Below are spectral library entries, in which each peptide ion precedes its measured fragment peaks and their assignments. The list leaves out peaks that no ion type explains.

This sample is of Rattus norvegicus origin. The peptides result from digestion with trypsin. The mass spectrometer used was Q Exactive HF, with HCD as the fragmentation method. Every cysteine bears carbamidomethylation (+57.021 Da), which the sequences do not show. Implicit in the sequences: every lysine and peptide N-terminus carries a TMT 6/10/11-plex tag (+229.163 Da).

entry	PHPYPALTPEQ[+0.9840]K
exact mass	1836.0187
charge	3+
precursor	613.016
m/z (Th),Height,assignment
110.07,11.8,immonium H
141.10,6.7,internal-PA-CO
169.10,19.4,internal-PA
199.11,12.3,internal-TP
227.10,10.9,internal-PE
230.17,29.3,cleaved tag
282.18,14.0,internal-PAL
362.70,21.7,b4^2
366.21,32.8,y4^2
376.27,27.6,y1
383.23,5.3,internal-PALT
411.23,5.2,b5^2
416.74,5.9,y5^2
436.29,7.7,a2
446.75,32.0,b6^2
464.28,47.5,b2
505.32,28.1,y2
634.36,23.9,y3
696.40,16.1,a4
724.40,51.0,b4
731.41,100.0,y4
832.47,17.5,y5
892.49,10.5,b6
1005.56,8.5,b7
1088.61,6.9,b8-H2O
Match confidence: 99%

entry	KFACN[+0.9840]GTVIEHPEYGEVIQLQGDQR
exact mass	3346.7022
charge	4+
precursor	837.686
m/z (Th),Height,assignment
101.07,5.6,immonium Q
110.07,71.8,immonium H
175.12,10.1,y1
199.11,9.0,internal-PE-CO
227.10,20.3,internal-PE
230.17,9.7,cleaved tag
303.18,71.5,y2
390.17,8.9,internal-PEY
475.23,15.7,y4
483.29,8.0,b4^2
540.80,86.5,b5^2
572.98,23.4,b11^3
576.23,14.2,internal-PEYGE
603.29,21.2,y5
619.84,11.8,b7^2
648.34,40.7,b13^3
669.37,30.3,b8^2
675.30,11.1,internal-PEYGEV
702.70,16.7,b14^3
716.37,25.1,y6
721.71,10.3,b15^3
725.91,31.6,b9^2
764.72,45.0,b16^3
790.43,100.0,b10^2
797.74,37.3,b17^3
816.41,29.2,y14^2
826.43,6.1,y7-H2O
827.41,7.7,y7-NH3
833.43,15.6,prec-NH3^4
833.68,10.4,prec-NH3^4 iso1
835.44,12.0,b18^3
844.43,36.2,y7
858.96,52.6,b11^2
878.13,11.8,b19^3
884.94,5.8,y15^2
957.51,44.5,y8
1056.58,17.9,y9
1134.57,12.3,y20^2
1185.63,9.3,y10
1196.11,7.5,b17^2
1242.65,29.6,y11
1405.71,27.3,y12
1534.75,6.2,y13
1535.75,7.2,y13 iso1
1579.86,10.2,b10
1631.81,23.1,y14
Match confidence: 99%